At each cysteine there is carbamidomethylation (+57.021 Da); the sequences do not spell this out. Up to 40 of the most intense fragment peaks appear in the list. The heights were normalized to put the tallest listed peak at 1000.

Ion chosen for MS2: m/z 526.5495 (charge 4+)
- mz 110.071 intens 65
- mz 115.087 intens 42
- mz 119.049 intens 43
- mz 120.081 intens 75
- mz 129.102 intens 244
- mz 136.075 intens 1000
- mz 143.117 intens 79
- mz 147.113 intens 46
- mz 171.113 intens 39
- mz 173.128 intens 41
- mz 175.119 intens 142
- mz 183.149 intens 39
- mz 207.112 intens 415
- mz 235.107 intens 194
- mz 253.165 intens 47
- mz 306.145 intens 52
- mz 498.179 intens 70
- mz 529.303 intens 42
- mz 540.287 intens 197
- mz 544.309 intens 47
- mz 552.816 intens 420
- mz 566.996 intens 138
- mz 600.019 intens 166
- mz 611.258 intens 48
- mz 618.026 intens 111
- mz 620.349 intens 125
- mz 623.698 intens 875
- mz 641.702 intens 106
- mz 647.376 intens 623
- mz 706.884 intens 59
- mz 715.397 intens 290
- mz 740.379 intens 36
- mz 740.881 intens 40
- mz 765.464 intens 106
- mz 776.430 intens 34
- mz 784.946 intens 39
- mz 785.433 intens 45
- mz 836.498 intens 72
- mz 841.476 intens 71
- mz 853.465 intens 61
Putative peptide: YAAVLRPLDTVQRPKGYR - 0.99
Modified residues: none
Elemental formula: C95H155N29O25
Calculated monoisotopic mass: 2102.1749 Da
Explained intensity: 74%
Bonds covered: 9 of 17
Order not fixed by the main ion series: P7-D9, T10-R13, P14-Y17
Peak labels:
136.075 → imm(Y)
623.698 → y16^3+
647.376 → y17^3+
552.816 → y9^2+
207.112 → a2
715.397 → y12^2+
235.107 → b2
600.019 → y15^3+
175.119 → y1
566.996 → y14^3+
620.349 → y5
143.117 → int. AV-CO
841.476 → y14-NH3^2+
706.884 → y12-NH3^2+
306.145 → b3
529.303 → y13^3+
171.113 → int. AV

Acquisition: Sample conditions: run type: standard. How were the ions fragmented? By HCD. These are synthetic peptides, not a digest.